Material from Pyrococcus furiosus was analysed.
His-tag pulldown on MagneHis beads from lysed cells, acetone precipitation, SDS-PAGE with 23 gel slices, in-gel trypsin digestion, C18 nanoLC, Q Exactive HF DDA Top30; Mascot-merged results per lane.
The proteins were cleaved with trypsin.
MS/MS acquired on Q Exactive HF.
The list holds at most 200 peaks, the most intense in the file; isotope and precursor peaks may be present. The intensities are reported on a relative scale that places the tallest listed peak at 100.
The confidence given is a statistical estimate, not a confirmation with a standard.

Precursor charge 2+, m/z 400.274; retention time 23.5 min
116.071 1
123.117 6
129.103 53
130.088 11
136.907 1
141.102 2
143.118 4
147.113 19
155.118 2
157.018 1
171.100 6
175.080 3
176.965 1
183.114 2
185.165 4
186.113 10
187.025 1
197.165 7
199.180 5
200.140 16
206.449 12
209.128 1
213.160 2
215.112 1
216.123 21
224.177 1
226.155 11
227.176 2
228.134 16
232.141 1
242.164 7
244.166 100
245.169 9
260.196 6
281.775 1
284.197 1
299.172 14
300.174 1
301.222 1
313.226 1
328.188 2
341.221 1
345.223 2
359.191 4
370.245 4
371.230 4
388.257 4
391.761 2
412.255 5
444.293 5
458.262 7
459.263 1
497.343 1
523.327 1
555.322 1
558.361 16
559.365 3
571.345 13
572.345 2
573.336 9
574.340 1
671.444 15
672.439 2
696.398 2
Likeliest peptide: KLGIQLK
P(correct): 98%
Mods: none
Calculated monoisotopic mass: 798.5327 Da
Backbone bonds with an ion: 5 of 6
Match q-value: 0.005
Protein match: 3-hydroxy-3-methylglutaryl coenzyme A reductase (PF1848, Q8TZX7)
Observed mass: 798.533 Da
Residues the ladder does not order: G3-I4
Interpreted peaks: 129.103 (y1-H2O), 130.088 (y1-NH3), 147.113 (y1), 224.177 (b2-H2O), 260.196 (y2), 370.245 (y3-H2O), 371.230 (y3-NH3), 388.257 (y3), 391.761 (precursor-NH3(2+)), 523.327 (b5-NH3), 558.361 (y5), 559.365 (y5 isotope), 671.444 (y6)